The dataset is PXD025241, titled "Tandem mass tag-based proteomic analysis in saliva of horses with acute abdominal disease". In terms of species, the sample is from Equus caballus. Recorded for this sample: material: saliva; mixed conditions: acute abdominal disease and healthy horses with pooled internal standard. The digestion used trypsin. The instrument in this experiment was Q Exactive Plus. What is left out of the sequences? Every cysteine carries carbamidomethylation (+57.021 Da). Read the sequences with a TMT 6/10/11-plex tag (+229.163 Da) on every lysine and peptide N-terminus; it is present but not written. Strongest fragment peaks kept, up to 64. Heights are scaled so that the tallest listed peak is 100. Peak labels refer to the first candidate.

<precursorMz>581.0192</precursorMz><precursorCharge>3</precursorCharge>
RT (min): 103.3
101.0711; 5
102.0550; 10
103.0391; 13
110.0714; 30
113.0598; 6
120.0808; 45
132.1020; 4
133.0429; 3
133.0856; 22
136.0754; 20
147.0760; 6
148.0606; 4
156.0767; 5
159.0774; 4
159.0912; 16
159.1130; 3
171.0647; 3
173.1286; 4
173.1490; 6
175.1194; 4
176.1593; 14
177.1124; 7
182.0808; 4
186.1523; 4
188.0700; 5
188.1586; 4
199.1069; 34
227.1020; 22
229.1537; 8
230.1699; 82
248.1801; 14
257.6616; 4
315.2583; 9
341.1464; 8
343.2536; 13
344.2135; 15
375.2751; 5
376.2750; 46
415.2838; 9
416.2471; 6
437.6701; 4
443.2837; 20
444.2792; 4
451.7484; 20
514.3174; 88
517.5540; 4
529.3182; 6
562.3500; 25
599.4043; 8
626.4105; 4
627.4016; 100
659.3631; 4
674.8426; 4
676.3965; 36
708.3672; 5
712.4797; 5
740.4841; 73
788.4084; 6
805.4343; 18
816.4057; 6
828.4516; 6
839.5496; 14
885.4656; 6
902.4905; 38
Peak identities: 376.2750 y(1) +K | 562.3500 y(2) +W | 676.3965 y(3) +N | 805.4343 y(4) +E | 902.4905 y(5) +P | 451.7484 y(5)++ | 344.2135 b(1) +N | 443.2837 b(2) +V | 514.3174 b(3) +A | 627.4016 b(4) +I | 740.4841 b(5) +L | 839.5496 b(6) +V | 659.3631 y(3)-NH3 | 788.4084 y(4)-NH3 | 885.4656 y(5)-NH3 | 415.2838 a(2) | 599.4043 a(4) | 199.1069 internal-PE-CO | 227.1020 internal-PE | 341.1464 internal-PEN | 102.0550 imm E | 159.0912 imm W | 230.1699 whole tag
Top hit: NVAILVPENWK
Conf.: very strong, 99%
Modifications: only the fixed ones; Elemental formula: C76[13C]8H135N17[15N]2O20; Precursor mass error: +1.0 ppm; Share of listed intensity explained: 68%; Bonds covered: 10 of 10; Order not fixed by the main ion series: none